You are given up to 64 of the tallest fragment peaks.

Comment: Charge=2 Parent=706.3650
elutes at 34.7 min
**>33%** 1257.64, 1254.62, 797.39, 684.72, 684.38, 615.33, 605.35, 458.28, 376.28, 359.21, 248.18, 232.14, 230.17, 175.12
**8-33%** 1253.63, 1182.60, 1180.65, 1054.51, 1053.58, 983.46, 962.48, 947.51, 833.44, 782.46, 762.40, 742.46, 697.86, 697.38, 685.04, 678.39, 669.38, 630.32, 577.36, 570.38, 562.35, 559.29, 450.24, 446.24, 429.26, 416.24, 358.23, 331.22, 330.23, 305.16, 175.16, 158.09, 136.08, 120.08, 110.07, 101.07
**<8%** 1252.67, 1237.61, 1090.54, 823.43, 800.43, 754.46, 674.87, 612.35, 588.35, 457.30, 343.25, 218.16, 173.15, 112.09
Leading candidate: (tmt)-QAADFAEQFR, confident, 99%
Mods: a TMT 6/10/11-plex tag on the N-terminus
Molecular formula: C60[13C]4H95N16[15N]O19
Mass error: +4.2 ppm
Share of listed intensity explained: 30%
Backbone bonds with an ion: 8 of 9
Observed mass: 1410.715 Da
Residues the ladder does not order: A3-D4
Identified fragments: [(230.17, "whole tag"), (175.12, "y1"), (615.33, "b4"), (797.39, "y6"), (358.23, "b1"), (1054.51, "y9"), (120.08, "F immonium"), (962.48, "b7"), (158.09, "y1-NH3"), (762.40, "b5"), (450.24, "y3"), (833.44, "b6"), (330.23, "a1"), (305.16, "y2-NH3"), (429.26, "b2"), (983.46, "y8"), (101.07, "Q immonium"), (1090.54, "b8"), (112.09, "R-NH3 immonium"), (1237.61, "b9")]

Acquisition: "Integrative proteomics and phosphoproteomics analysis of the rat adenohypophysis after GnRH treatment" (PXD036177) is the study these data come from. Organism(s): Rattus norvegicus. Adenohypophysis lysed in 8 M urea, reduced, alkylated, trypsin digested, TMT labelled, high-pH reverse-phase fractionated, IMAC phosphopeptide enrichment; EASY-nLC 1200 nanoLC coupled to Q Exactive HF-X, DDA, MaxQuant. Conditions of this sample: material: adenohypophysis; multiplexed conditions: negative control and GnRH (gonadorelin) treated. The digesting enzyme was trypsin. Tandem mass spectra were obtained by HCD.